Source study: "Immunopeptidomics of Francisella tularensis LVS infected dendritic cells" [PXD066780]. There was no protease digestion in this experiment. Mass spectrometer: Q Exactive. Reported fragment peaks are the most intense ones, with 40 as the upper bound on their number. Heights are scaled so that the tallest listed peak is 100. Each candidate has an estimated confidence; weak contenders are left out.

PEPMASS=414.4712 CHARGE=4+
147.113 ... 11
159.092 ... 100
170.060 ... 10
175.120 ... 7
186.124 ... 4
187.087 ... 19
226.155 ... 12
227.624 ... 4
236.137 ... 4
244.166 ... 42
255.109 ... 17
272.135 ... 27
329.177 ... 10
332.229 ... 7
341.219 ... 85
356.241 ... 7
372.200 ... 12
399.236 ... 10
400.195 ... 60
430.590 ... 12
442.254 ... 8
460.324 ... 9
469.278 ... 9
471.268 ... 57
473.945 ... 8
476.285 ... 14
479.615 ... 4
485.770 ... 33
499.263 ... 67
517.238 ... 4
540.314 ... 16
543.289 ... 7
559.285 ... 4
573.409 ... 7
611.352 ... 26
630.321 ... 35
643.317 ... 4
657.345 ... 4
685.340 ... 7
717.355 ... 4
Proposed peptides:
* DRQVWSGSKAAGAPPK | 0.99
Modified residues: none
Molecular formula: C72H115N23O22
Calculated monoisotopic mass: 1653.8587 Da
Share of listed intensity explained: 76%
Protein's organism: Mus musculus
Precursor neutral mass: 1653.856 Da
Interpreted peaks: 147.113: y(1)+, 244.166: y(2)+, 341.219: y(3)+, 469.278: y(5)+, 540.314: y(6)+, 611.352: y(7)+, 442.254: y(10)++, 485.770: y(11)++, 272.135: b(2)+, 400.195: b(3)+, 499.263: b(4)+, 685.340: b(5)+, 226.155: y(2)-H2O+, 255.109: b(2)-NH3+, 372.200: a(3)+, 471.268: a(4)+, 657.345: a(5)+, 159.092: imm(W)